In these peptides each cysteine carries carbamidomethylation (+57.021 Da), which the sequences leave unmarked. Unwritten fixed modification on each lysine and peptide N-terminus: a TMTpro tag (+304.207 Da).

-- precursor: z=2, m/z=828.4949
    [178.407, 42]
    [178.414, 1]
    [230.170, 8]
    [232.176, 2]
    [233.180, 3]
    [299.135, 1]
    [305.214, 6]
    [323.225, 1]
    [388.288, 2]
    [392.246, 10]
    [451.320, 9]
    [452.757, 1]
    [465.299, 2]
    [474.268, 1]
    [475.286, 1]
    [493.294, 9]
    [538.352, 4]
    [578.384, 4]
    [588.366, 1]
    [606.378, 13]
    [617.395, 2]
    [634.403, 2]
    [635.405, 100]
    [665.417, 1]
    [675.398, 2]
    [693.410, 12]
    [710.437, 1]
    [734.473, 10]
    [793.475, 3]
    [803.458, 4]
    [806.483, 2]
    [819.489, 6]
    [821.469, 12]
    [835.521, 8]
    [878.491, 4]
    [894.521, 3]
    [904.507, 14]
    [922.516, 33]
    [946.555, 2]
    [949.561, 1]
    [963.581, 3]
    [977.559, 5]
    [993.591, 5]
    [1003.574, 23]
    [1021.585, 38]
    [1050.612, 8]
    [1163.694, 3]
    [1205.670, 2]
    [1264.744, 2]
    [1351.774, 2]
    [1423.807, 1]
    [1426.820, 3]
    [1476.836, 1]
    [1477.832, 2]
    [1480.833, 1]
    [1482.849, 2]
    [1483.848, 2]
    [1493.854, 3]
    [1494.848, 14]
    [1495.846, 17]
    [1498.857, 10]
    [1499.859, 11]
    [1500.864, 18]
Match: STLSQTVPSK
Confidence in the match: 99%
Chemical formula: C60[13C]14H128N14[15N]4O23 | Intensity explained: 68% | Bonds covered: 9 of 9 | Source protein: Anillin (ANLN, Q9NQW6) | Protein positions: 336-345 | Species: Homo sapiens | Neutral mass: 1654.975 Da
Fragment annotation:
451.320 → y1
538.352 → y2
635.405 → y3
734.473 → y4
835.521 → y5
963.581 → y6
1050.612 → y7
1163.694 → y8
1264.744 → y9
392.246 → b1
493.294 → b2
606.378 → b3
693.410 → b4
821.469 → b5
922.516 → b6
1021.585 → b7
1205.670 → b9
617.395 → y3-H2O
946.555 → y6-NH3
475.286 → b2-H2O
588.366 → b3-H2O
675.398 → b4-H2O
803.458 → b5-H2O
904.507 → b6-H2O
1003.574 → b7-H2O
465.299 → a2
578.384 → a3
665.417 → a4
793.475 → a5
894.521 → a6
993.591 → a7
819.489 → precursor-H2O^2+
305.214 → cleaved tag

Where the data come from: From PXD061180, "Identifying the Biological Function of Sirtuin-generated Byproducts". Derived from Homo sapiens. Conditions of this sample: strain: HCT116; material: cell lysate; extract: soluble fraction after 48-58 °C heat gradient; multiplexed treatments: water control, O-acetyl-ADP-ribose, ADP-ribose, nicotinamide, NAD, AMP (1 mM each). The digest was prepared with trypsin. Note that the data were acquired on Orbitrap Fusion Lumos with HCD fragmentation.